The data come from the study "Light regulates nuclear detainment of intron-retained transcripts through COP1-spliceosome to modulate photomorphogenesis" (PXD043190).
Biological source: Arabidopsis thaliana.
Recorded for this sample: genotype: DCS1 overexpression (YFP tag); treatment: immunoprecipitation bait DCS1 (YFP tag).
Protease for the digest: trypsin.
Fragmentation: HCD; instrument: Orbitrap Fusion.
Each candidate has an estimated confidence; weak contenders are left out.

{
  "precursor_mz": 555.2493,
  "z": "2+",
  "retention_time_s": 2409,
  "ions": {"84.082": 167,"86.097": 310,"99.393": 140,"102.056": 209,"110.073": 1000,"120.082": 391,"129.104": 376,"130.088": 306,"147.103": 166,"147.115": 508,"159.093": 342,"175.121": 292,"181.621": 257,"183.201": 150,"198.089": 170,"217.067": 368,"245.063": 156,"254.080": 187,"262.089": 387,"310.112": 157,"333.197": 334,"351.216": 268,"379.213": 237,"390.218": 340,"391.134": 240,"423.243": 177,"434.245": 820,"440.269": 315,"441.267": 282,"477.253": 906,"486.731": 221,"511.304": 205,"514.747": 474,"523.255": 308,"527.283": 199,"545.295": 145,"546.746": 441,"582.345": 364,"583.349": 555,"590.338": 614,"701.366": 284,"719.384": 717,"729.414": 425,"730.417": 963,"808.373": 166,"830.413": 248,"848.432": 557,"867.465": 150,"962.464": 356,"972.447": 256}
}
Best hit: M[+15.9949]NEELSGWK
Confidence: 99%
Elemental formula: C47H72N12O17S | Calculated mass: 1108.4859 Da | Precursor error: -1.7 ppm | Cleavages seen: 8 of 8 | Cleavage: one end was not made by the enzyme | Residues the ladder does not order: none
Marked peaks: Imm-K-NH3 84.08, Imm-L/I 86.10, Imm-E 102.06, y1-H2O 129.10, y1-NH3 130.09, y1 147.12, Imm-W 159.09, b2-CH4SO 198.09, b2-NH3 245.06, b2 262.09, y2 333.20, y3 390.22, b3 391.13, y4 477.25, p-NH3++ 546.75, y5 590.34, y6-H2O 701.37, y6 719.38, y7-H2O 830.41, y7 848.43, y8 962.46